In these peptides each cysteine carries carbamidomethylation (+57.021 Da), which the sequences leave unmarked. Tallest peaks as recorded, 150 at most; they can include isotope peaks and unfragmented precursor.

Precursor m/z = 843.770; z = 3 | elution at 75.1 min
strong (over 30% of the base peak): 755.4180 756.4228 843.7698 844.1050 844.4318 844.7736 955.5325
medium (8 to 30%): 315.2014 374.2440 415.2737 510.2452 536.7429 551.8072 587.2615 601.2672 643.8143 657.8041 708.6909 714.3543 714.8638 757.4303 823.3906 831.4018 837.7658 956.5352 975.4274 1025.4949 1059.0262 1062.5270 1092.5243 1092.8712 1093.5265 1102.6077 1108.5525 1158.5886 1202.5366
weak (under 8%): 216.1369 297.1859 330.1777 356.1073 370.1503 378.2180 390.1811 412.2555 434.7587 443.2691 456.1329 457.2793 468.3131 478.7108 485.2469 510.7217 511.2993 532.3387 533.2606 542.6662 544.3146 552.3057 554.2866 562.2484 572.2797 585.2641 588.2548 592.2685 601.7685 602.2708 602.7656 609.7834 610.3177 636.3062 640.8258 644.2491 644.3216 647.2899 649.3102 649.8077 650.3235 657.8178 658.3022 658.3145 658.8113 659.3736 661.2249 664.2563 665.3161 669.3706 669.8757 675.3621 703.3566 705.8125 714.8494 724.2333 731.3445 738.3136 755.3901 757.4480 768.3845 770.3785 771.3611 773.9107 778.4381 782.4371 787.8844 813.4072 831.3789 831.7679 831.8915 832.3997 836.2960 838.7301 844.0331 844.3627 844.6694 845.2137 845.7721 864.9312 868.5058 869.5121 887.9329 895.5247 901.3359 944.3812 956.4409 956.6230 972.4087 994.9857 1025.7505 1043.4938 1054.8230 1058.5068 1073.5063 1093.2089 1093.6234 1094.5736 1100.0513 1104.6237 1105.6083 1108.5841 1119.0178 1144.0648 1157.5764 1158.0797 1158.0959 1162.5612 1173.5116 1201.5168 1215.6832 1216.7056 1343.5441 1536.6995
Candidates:
* SKVVESDDDPELLFSIPFHGAVK: 99%
Modified residues: none
Chemical formula: C115H177N27O37
Share of listed intensity explained: 55%
Bond coverage: 13 of 22
Observed mass: 2528.288 Da
Interpreted peaks:
* 216.1369 = b2+
* 315.2014 = b3+
* 374.2440 = y4+
* 378.2180 = y7++
* 434.7587 = y8++
* 510.2452 = PFHGA internal
* 511.2993 = y5+
* 536.7429 = b10++
* 551.8072 = y10++
* 552.3057 = y10++ isotope
* 592.2685 = b11-H2O++
* 601.2672 = b11++
* 601.7685 = b11++ isotope
* 602.2708 = b11++ 2nd isotope
* 657.8041 = b12++
* 658.3022 = b12++ isotope
* 714.3543 = b13++
* 714.8494 = b13++ isotope
* 755.4180 = y7+
* 756.4228 = y7+ isotope
* 757.4303 = y7+ 2nd isotope
* 787.8844 = b14++
* 831.4018 = b15++
* 837.7658 = parent-H2O+++
* 843.7698 = parent+++
* 844.1050 = parent+++ isotope
* 844.4318 = parent+++ 2nd isotope
* 844.7736 = parent+++ 3rd isotope
* 868.5058 = y8+
* 869.5121 = y8+ isotope
* 887.9329 = b16++
* 955.5325 = y9+
* 956.5352 = y9+ isotope
* 975.4274 = b9+
* 1058.5068 = y19++
* 1102.6077 = y10+
* 1157.5764 = y21++
* 1158.0797 = y21++ isotope
* 1158.5886 = y21++ 2nd isotope
* 1201.5168 = b11+
* 1215.6832 = y11+

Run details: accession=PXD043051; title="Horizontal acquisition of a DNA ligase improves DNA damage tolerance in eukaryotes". The sample derives from Adineta vaga. Conditions of this sample: material: whole animal soluble protein extract. Digested with trypsin. Acquisition was done on timsTOF Pro.